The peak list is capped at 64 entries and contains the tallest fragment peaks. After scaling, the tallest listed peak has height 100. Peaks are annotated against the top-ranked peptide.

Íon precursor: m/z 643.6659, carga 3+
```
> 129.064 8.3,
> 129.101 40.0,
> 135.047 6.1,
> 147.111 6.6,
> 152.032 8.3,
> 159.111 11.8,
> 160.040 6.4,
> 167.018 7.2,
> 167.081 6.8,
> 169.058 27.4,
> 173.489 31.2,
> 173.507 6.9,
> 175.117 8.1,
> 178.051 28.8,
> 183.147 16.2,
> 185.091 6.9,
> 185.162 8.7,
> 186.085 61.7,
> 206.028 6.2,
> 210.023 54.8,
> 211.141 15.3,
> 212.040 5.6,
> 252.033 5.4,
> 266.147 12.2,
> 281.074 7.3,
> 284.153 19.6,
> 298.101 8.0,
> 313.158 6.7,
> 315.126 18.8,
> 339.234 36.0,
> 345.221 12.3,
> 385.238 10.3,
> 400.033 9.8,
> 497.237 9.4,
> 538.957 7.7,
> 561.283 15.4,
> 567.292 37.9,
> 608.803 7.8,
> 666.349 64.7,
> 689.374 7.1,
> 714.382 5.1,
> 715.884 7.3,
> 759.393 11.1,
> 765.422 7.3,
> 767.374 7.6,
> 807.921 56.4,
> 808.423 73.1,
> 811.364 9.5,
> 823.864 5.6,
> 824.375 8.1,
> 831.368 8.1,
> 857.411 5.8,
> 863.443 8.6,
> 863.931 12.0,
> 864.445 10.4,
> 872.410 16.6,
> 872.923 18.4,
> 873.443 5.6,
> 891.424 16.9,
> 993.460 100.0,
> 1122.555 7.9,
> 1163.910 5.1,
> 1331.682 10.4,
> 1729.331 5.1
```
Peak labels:
- 175.12: y1 +R
- 567.29: y5
- 284.15: y5++
- 767.37: y7 +AE
- 993.46: y9 +PE
- 497.24: y9++
- 561.28: y10++ +K
- 1331.68: y12 +PL
- 666.35: y12++
- 715.88: y13++ +V
- 759.39: y14++ +S
- 807.92: y15++ +P
- 186.09: b2 +GQ
- 315.13: b3 +E
- 808.42: b8
- 863.44: y16-H2O++
- 863.93: y16-NH3++
- 169.06: b2-NH3
- 298.10: b3-NH3
- 608.80: b12-NH3++
- 167.08: PS-H2O internal
- 183.15: PL-CO internal
- 185.09: PS internal
- 211.14: PL internal
- 339.23: PLK internal
Best match: GQEPSVPLKPEAEPGTHR
Chance of being right: 99%
Alternative assignments: none
Modified residues: none
Chemical formula: C83H133N25O28
Cleavages seen: 10 of 17
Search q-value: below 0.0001
From protein: Apolipoprotein B receptor (Apobr, Q8VBT6)
Residues: 123-140
Species: Mus musculus
Precursor neutral mass: 1927.976 Da
Residues the ladder does not order: G1-Q2, P7-L8, P10-E11, A12-E13, P14-H17

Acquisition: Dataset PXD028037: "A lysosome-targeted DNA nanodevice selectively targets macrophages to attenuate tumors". Taxon: Mus musculus. Protein digestion was performed with trypsin. Data were collected with HCD fragmentation on Orbitrap Fusion Lumos.